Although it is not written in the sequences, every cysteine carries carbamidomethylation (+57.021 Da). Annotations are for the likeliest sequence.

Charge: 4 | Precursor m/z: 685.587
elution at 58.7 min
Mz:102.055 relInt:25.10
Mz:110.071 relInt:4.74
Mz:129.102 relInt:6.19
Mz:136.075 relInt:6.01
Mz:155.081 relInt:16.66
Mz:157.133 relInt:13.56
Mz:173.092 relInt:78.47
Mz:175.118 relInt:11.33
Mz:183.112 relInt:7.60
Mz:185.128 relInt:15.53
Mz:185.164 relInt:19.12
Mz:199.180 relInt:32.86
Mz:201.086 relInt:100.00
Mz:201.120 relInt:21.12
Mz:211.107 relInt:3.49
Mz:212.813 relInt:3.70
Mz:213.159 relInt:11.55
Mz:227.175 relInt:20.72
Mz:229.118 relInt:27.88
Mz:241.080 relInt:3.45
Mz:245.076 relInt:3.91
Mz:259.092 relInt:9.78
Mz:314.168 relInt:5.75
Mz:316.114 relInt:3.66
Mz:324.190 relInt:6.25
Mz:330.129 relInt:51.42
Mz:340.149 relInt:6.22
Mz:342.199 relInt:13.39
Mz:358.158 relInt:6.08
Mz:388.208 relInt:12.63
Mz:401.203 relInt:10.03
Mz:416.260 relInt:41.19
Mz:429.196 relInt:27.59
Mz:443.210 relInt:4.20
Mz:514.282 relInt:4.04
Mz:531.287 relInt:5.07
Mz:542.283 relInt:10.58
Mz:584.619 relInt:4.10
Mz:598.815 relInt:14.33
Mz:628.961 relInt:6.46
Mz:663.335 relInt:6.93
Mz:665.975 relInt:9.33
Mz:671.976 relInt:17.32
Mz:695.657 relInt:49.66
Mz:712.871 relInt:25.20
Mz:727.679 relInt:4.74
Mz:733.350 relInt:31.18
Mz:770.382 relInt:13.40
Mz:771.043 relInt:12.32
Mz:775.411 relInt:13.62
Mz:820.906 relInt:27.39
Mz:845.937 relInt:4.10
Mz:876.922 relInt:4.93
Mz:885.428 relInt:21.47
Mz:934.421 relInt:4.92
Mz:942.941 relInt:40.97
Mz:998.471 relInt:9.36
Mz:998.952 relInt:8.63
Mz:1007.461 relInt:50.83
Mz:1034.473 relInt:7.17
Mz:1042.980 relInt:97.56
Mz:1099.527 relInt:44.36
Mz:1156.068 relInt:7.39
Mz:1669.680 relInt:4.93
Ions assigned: 102.055 is imm E, 110.071 is imm H, 157.133 is LA-CO internal, 173.092 is a2, 175.118 is y1, 185.128 is LA internal, 185.164 is VI-CO internal, 199.180 is IL-CO internal, 201.086 is b2, 201.120 is EV-CO internal, 211.107 is EV-H2O internal, 213.159 is VI internal, 227.175 is IL internal, 229.118 is EV internal, 241.080 is EE-H2O internal, 245.076 is ED internal, 259.092 is EE internal, 314.168 is LAE internal, 316.114 is AED internal, 324.190 is EVI-H2O internal, 330.129 is b3, 340.149 is EEV-H2O internal, 342.199 is EVI internal, 358.158 is EEV internal, 388.208 is y7²⁺, 401.203 is a4, 416.260 is y4, 429.196 is b4, 514.282 is a5, 531.287 is y5, 542.283 is b5, 598.815 is y10²⁺, 628.961 is y16³⁺, 663.335 is y11²⁺, 671.976 is y17³⁺, 695.657 is y18³⁺, 712.871 is y12²⁺, 733.350 is y19³⁺, 770.382 is y13²⁺, 771.043 is y20³⁺, 775.411 is y7, 820.906 is y14²⁺, 876.922 is y15-NH3²⁺, 885.428 is y15²⁺, 934.421 is y16-NH3²⁺, 942.941 is y16²⁺, 998.952 is y17-NH3²⁺, 1007.461 is y17²⁺, 1034.473 is y18-NH3²⁺, 1042.980 is y18²⁺, 1156.068 is y20²⁺
Candidate: AEEVILAEDETDVEQRHPFDGALR, probability 0.99
Modifications: none
Calculated mass: 2738.3148 Da
Share of listed intensity explained: 90%
Backbone bonds with an ion: 17 of 23
Precursor neutral mass: 2738.319 Da

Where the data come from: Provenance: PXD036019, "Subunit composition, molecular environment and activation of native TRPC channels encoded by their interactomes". The study covers Mus musculus and Rattus norvegicus. Sample conditions: material: brain plasma membrane-enriched fraction; genotype: TRPC1 knockout; treatment: affinity purification with anti-TRPC1 antibodies (1A+1B); extract: solubilised in ComplexioLyte CL-91. Enzymatic digestion was performed using trypsin.